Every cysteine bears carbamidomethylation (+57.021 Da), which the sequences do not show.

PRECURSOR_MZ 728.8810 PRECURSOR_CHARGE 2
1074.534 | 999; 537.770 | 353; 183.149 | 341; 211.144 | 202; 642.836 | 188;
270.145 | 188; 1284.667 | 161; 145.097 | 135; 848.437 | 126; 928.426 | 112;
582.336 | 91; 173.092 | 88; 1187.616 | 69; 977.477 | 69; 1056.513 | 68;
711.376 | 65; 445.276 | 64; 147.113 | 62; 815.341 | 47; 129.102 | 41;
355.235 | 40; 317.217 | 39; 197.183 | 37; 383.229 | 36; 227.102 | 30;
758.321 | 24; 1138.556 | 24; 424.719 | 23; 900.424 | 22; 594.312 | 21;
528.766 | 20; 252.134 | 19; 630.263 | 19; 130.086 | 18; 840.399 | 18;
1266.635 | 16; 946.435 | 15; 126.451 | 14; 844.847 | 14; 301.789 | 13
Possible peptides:
1. TAPLPEHEHGAGIK - 99%
Modified residues: none; Molecular formula: C64H101N19O20; Monoisotopic mass: 1455.7470 Da; Error: +0.3 ppm; Source protein: Uncharacterized protein (SMACR_01240, A0A8S8ZG55); Organism: Sordaria macrospora
Ions assigned:
129.102,y1-18
130.086,y1-17
145.097,a2
147.113,y1
173.092,b2
183.149,internal PL-28
211.144,internal PL
227.102,internal PE
252.134,b3-18
270.145,b3
317.217,y3
355.235,a4
383.229,b4
424.719,y8(2+)
445.276,y5
528.766,y10-18(2+)
537.770,y10(2+)
582.336,y6
594.312,y11(2+)
630.263,internal PEHEH
642.836,y12(2+)
711.376,y7
848.437,y8
977.477,y9
1056.513,y10-18
1074.534,y10
1187.616,y11
1284.667,y12

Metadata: organism=Sordaria macrospora. The sample: strain: R19027 (wild type); genotype: wild type; genome: PRJNA391581; material: mycelium; time: 7 days; medium: BMM liquid medium; method: trypsin digestion, pH 8. Protease for the digest: trypsin.